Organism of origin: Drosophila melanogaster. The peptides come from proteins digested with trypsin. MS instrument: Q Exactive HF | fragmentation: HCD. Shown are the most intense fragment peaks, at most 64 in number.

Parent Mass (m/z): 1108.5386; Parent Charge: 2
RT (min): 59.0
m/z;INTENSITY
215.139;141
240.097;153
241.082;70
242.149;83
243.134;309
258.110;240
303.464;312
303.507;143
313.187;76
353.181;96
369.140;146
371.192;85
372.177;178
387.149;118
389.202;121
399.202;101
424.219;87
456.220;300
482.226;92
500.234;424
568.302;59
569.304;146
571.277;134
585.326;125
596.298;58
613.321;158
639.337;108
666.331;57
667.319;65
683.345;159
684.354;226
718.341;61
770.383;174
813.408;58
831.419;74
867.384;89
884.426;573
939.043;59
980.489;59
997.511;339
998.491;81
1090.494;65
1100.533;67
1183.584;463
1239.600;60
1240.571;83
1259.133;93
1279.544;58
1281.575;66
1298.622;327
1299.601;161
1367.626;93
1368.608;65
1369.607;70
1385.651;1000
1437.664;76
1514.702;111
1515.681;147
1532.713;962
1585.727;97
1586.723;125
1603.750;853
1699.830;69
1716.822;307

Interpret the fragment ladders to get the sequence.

For precursor m/z 1108.5386 and charge 2+: neutral mass 2215.063 Da.

y series, C-terminal residue first, counted from water plus a proton (19.018):
y 399.202: +380.184 = a gap that this step does not resolve
y 456.220: +57.018 = G
y 569.304: +113.084 = L/I
y 683.345: +114.041 = N
y 770.383: +87.038 = S
y 884.426: +114.043 = N
y 997.511: +113.085 = L/I
y 1183.584: +186.073 = W
y 1298.622: +115.038 = D
y 1385.651: +87.029 = S
y 1532.713: +147.062 = F
y 1603.750: +71.037 = A
y 1716.822: +113.072 = L/I
Between the last y ion and the whole peptide (MH+): 499.25 = a gap that this step does not resolve

b ladder, starting at 1.007 for a proton, read from the N-terminus:
b2 243.134: +242.127 = a gap that fits E + L/I, or K + N (order open)
b3 372.177: +129.043 = E
b4 500.234: +128.057 = Q
b5 613.321: +113.087 = L/I
b6 684.354: +71.033 = A
b7 831.419: +147.065 = F

These steps get as far as (242.127 Da)EQLAFSDWLNSNLG(380.184 Da), leaving the gaps open. L stands for leucine or isoleucine, which have the same mass.

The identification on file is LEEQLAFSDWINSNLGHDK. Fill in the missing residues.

The gap of 242.127 is LE, calculated 242.127.
The gap of 380.184 is HDK, calculated 380.181.
The whole peptide comes to 2215.055 Da, against 2215.063 measured.

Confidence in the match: confident, 99%
Ions assigned:
mz,ion
1385.651,y12
1532.713,y13
1603.750,y14
884.426,y8
1183.584,y10
500.234,b4
997.511,y9
1298.622,y11
243.134,b2
1716.822,y15
456.220,y4
258.110,internal EQ
684.354,b6
372.177,b3
770.383,y7
683.345,y6
613.321,b5
240.097,internal EQ-H2O
1515.681,y13-NH3
369.140,internal EEQ-H2O
569.304,y5
215.139,a2
1586.723,y14-NH3
585.326,a5
387.149,internal EEQ
1514.702,y13-H2O
399.202,y3
1585.727,y14-H2O
353.181,internal EQL-H2O
1367.626,y12-H2O
482.226,b4-H2O
867.384,y8-NH3
371.192,internal EQL
242.149,internal QL
313.187,internal QLA
831.419,b7
1369.607,y12-NH3 isotope
1699.830,y15-NH3
1281.575,y11-NH3
667.319,b6-NH3
1368.608,y12-NH3
980.489,y9-NH3
596.298,b5-NH3
813.408,b7-H2O
666.331,y6-NH3